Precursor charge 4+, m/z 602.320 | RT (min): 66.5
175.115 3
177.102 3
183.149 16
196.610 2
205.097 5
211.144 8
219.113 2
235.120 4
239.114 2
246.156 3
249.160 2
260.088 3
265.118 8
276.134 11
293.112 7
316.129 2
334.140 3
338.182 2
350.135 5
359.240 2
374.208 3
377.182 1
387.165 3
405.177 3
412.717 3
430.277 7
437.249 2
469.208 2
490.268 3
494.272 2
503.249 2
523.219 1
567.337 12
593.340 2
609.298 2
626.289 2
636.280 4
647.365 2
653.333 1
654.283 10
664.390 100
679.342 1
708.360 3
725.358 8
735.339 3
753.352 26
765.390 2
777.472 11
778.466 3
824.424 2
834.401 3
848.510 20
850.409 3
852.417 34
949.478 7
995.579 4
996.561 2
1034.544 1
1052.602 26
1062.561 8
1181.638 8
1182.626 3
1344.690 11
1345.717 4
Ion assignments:
  246.156 y2
  359.240 y3
  430.277 y4
  567.337 y5
  664.390 y6
  777.472 y7
  848.510 y8
  995.579 y9
  1052.602 y10
  1181.638 y11
  260.088 b3
  654.283 b7
  753.352 b8
  377.182 b8^2
  852.417 b9
  949.478 b10
  1062.561 b11
  647.365 y6-NH3
  636.280 b7-H2O
  735.339 b8-H2O
  626.289 a7
  725.358 a8
  824.424 a9
  177.102 internal GF-CO
  183.149 internal PI-CO
  205.097 internal GF
  211.144 internal PI
  219.113 internal FA
  235.120 internal PH
  239.114 internal TH
  265.118 internal YE-CO
  276.134 internal GFA
  293.112 internal YE
  316.129 internal EGF-H2O
  334.140 internal EGF
  338.182 internal VTH
  350.135 internal YEG
  374.208 internal PIY
  405.177 internal EGFA
  437.249 internal VTHV
  503.249 internal PIYE
Match: SGDGVTHVVPIYEGFALPHAIAR
Est. probability: 99%
Modified residues: none
Chemical formula: C110H168N30O31
Calculated mass: 2405.2492 Da
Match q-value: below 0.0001
Peptide ends: one end was not made by the enzyme
Residues whose order the peaks leave open: S1-D3, G4-H7, A22-R23

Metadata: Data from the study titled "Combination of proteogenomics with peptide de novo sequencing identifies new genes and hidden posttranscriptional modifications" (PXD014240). The biological source of the sample is Sordaria macrospora. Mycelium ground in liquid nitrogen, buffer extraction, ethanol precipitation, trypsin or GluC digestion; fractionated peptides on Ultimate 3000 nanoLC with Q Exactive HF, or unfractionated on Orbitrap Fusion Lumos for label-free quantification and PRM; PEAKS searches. Peptides were produced with trypsin as the protease.